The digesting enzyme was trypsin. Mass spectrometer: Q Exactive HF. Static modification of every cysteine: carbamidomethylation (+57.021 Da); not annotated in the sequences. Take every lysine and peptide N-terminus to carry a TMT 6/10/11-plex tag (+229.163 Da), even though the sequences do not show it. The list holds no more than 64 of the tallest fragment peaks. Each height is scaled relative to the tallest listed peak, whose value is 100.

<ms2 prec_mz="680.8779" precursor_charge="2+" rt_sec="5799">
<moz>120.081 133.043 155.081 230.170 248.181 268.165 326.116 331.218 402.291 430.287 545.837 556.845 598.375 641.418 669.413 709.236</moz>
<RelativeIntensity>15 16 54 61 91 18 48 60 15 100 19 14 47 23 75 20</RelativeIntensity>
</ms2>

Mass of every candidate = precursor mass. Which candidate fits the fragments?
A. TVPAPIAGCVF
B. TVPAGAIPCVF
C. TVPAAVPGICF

Option C.

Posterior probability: 99%
Labelled peaks: 120.08 = immonium F; 133.04 = immonium C(cam); 155.08 = internal PG; 230.17 = cleaved tag; 268.17 = internal VPA; 326.12 = y2; 331.22 = b1; 402.29 = a2; 430.29 = b2; 598.38 = b4; 641.42 = a5; 669.41 = b5